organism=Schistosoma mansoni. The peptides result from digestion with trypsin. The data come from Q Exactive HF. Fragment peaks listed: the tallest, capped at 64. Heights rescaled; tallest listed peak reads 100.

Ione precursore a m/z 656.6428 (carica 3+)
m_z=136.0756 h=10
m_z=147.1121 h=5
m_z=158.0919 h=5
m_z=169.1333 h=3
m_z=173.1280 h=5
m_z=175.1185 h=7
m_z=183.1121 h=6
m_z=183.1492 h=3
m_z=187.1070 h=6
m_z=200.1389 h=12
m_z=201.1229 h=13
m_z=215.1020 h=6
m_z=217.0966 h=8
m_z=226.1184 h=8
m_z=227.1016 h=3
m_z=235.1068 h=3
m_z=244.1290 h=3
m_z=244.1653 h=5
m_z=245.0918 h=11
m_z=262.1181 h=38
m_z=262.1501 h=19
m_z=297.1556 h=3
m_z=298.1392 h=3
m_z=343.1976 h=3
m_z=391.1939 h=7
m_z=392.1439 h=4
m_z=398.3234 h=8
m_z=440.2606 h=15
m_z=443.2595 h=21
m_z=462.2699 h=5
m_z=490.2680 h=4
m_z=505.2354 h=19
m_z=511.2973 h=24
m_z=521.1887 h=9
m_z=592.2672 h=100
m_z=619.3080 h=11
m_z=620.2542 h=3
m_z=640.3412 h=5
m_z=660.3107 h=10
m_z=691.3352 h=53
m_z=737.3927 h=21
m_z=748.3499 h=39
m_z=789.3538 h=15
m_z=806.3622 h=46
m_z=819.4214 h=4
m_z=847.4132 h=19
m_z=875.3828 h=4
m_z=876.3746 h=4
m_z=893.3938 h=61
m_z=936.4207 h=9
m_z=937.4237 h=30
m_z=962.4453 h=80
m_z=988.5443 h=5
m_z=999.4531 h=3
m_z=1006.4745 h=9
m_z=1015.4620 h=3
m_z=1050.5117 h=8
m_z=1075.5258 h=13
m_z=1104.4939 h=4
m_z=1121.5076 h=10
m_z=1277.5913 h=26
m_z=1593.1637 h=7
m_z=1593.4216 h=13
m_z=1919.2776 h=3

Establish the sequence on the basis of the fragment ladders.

Taking the precursor at m/z 656.6428 with its charge of 3+, we get a neutral mass of 1966.907 Da.

y ladder, starting at 19.018 for water plus a proton, read from the C-terminus:
y1 175.1185: +156.1007 = R
y2 262.1501: +87.0316 = S
y3 391.1939: +129.0438 = E
y4 505.2354: +114.0415 = N
y5 592.2672: +87.0318 = S
y6 691.3352: +99.0680 = V
y7 806.3622: +115.0270 = D
y8 893.3938: +87.0316 = S
y9 1006.4745: +113.0807 = L/I
y10 1121.5076: +115.0331 = D
What is left from the last y ion to MH+: 846.41 = a gap, not read here

Here is the b series, read from the N-terminus and starting from a proton (1.007):
b(n) 343.1976: +342.1903 = tentatively R + W, order unknown
b(n) 490.2680: +147.0704 = F
b(n) 619.3080: +129.0400 = E
b(n) 748.3499: +129.0419 = E
b(n) 847.4132: +99.0633 = V
b(n) 962.4453: +115.0321 = D
b(n) 1075.5258: +113.0805 = L/I
b(n) 1277.5913: +202.0655 = tentatively A + M, or D + S, order unknown

That gives [gap 342.1903]FEEVDLSDVSNESR; these steps do not settle the rest. L stands for leucine or isoleucine, which have the same mass.

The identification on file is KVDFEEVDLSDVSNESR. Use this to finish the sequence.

342.1903 = KVD (calculated 342.190)
Whole peptide: calculated 1966.912 Da, measured 1966.907.

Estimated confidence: strong, 90%
Other possibilities: KDVFEEVDLSDVSNESR (very weak, 10%)
Labelled peaks for the first candidate: 175.1185 -> y1, 262.1501 -> y2, 391.1939 -> y3, 505.2354 -> y4, 592.2672 -> y5, 691.3352 -> y6, 806.3622 -> y7, 893.3938 -> y8, 1006.4745 -> y9, 1121.5076 -> y10, 343.1976 -> b3, 490.2680 -> b4, 619.3080 -> b5, 748.3499 -> b6, 847.4132 -> b7, 962.4453 -> b8, 1075.5258 -> b9, 1277.5913 -> b11, 158.0919 -> y1-NH3, 875.3828 -> y8-H2O, 876.3746 -> y8-NH3, 462.2699 -> a4, 819.4214 -> a7, 173.1280 -> int(LS-CO), 183.1121 -> int(LS-H2O), 187.1070 -> int(VS), 201.1229 -> int(LS), 215.1020 -> int(VD), 392.1439 -> int(DFE), 521.1887 -> int(DFEE)
Probable co-eluting peptide: FNIFEGC(+57.02)PQAK, 2+, precursor 655.81. Ions: 147.1121 -> y1, 262.1181 -> b2, 443.2595 -> y4, 660.3107 -> y6, 789.3538 -> y7, 936.4207 -> y8